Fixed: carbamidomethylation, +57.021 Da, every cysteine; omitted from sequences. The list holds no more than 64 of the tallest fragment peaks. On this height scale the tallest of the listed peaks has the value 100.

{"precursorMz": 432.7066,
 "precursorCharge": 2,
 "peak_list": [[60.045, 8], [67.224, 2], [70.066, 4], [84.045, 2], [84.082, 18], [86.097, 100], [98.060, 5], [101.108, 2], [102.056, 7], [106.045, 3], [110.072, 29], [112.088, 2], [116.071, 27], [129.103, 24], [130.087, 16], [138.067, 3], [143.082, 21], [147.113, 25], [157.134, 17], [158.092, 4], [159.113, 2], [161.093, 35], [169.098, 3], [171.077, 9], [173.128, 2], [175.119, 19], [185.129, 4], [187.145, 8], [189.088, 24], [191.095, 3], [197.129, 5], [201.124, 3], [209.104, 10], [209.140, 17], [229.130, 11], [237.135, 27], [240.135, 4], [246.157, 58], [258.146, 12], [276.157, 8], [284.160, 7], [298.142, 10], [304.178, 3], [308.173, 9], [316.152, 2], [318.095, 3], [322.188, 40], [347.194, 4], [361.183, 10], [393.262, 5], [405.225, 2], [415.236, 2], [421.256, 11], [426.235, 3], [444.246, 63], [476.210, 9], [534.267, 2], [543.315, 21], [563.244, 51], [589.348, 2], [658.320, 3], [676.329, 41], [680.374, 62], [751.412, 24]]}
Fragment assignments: 175.119 is y1 +R; 246.157 is y2 +A; 361.183 is y3 +D; 476.210 is y4 +D; 563.244 is y5 +S; 676.329 is y6 +L; 189.088 is b2 +ST; 158.092 is y1-NH3; 229.130 is y2-NH3; 658.320 is y6-H2O; 171.077 is b2-H2O; 284.160 is b3-H2O; 60.045 is a1; 161.093 is a2; 298.142 is int. LSD-H2O; 316.152 is int. LSD; 318.095 is int. SDD; 86.097 is immonium L/I; 112.088 is immonium R-NH3
Candidate sequences:
* STLSDDAR, 99%
Formula: C33H57N11O16 | Calculated monoisotopic mass: 863.3985 Da | Precursor mass error: +0.2 ppm | Backbone bonds with an ion: 6 of 7 | From protein: DNA protection during starvation protein (dps, A0ABY3YXL0) | Location: 6-13 | Organism: Streptomyces rimosus | Neutral mass: 863.399 Da | Order taken from the database: S1-T2

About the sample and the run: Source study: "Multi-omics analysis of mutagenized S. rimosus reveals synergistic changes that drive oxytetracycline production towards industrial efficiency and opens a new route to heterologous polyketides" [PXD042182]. The biological material was derived from Streptomyces rimosus subsp. rimosus. Conditions of this sample: material: cells. Enzymatic digestion was performed using trypsin. Acquisition was done on Q Exactive HF. Multiply charged fragments may be listed at their singly charged m/z, since the data were charge-deconvoluted.